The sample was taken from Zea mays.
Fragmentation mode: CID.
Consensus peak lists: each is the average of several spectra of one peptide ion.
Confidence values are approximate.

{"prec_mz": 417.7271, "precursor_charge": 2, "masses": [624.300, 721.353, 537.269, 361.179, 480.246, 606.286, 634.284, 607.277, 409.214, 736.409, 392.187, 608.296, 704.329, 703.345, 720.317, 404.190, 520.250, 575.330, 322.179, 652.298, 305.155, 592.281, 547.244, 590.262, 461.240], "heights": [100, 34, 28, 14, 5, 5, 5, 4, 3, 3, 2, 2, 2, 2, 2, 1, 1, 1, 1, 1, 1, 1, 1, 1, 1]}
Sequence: LPSGASFR - firm, 99%
Theoretical neutral mass: 833.4396 Da
Share of listed intensity explained: 92%
Cleavages seen: 6 of 7
Explained peaks:
| m/z | ion |
|---|---|
| 624.300 | y6 |
| 721.353 | y7 |
| 537.269 | y5 |
| 361.179 | y7^2 |
| 480.246 | y4 |
| 606.286 | y6-H2O |
| 607.277 | y6-NH3 |
| 409.214 | y3 |
| 392.187 | y3-NH3 |
| 704.329 | y7-NH3 |
| 703.345 | y7-H2O |
| 520.250 | y5-NH3 |
| 322.179 | y2 |
| 305.155 | y2-NH3 |
| 547.244 | internal PSGASF |